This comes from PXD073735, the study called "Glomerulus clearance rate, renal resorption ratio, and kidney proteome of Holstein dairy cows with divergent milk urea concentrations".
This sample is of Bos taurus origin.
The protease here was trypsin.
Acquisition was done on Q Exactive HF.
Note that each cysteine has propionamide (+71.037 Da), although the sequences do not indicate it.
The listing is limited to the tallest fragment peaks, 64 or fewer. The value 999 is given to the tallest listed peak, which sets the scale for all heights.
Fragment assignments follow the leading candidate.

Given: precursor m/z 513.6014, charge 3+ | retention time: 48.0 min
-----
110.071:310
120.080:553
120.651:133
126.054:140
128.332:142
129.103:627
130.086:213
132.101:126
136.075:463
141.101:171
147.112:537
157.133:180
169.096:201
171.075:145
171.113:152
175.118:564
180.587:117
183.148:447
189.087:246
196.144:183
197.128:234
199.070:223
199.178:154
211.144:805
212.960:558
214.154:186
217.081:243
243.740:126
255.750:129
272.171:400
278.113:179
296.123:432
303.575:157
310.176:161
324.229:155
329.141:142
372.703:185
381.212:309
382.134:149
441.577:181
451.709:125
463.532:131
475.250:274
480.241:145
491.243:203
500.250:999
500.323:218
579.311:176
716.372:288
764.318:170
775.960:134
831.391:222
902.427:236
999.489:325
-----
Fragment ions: 147.11 is y1, 480.24 is y4, 579.31 is y5, 716.37 is y6, 831.39 is y7, 902.43 is y8, 999.49 is y9, 500.25 is y9 2+, 441.58 is y12 3+, 217.08 is b2, 129.10 is y1-H2O, 130.09 is y1-NH3, 491.24 is y9-H2O 2+, 199.07 is b2-H2O, 296.12 is b3-H2O, 189.09 is a2, 324.23 is internal-PLL, 110.07 is imm H
Interpretation: ESPLLPAN[Deamidated]HVTMTK
Certainty: confident, 99%
Other possibilities: none
Calculated monoisotopic mass: 1537.7810 Da
Precursor error: +0.9 ppm
Matched intensity: 40%
Bonds covered: 8 of 13
From protein: Isoleucine--tRNA ligase, mitochondrial (IARS2, G3MWG4)
Species: Bos taurus